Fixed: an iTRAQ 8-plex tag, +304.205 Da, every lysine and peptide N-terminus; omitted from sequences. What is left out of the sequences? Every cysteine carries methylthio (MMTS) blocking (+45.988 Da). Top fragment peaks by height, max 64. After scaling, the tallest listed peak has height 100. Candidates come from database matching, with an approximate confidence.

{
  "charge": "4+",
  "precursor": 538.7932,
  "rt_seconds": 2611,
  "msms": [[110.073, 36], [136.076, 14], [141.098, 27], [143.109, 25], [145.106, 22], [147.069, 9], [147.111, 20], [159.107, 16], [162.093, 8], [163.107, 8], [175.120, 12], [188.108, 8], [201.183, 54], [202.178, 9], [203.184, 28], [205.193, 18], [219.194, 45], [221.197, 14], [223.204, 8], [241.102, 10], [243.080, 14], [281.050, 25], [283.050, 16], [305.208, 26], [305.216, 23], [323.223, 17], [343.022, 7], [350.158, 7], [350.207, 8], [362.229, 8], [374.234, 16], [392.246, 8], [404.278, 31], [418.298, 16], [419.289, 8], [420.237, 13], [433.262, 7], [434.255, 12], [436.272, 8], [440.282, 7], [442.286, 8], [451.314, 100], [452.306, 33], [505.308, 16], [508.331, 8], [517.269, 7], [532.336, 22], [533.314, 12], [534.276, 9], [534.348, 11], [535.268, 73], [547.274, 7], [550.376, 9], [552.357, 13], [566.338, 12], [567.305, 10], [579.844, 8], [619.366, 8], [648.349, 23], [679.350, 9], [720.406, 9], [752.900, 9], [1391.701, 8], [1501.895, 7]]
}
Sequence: DDILNGSHPVSFDK 90%
Molecular formula: C81[13C]14H150N24[15N]2O30
Precursor error: +0.7 ppm
Intensity explained: 30%
Backbone bonds with an ion: 7 of 13
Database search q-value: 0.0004
Source protein: Talin-1 (TLN1, Q9Y490)
Position in protein: 221-234
Organism: Homo sapiens
Assignments: imm H = 110.073; cleaved tag = 305.208; a1 = 392.246; b1 = 420.237; y1 = 451.314; prec-H2O⁴⁺ = 534.276; b2 = 535.268; y2 = 566.338; y7²⁺ = 567.305; b3 = 648.349; y11²⁺ = 752.900; y10 = 1391.701

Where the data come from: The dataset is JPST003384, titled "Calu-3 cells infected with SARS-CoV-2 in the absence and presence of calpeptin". In terms of species, the sample is from Homo sapiens. Recorded for this sample: strain: Calu-3; material: cells. The peptides come from proteins digested with trypsin. Data acquired on TripleTOF 5600.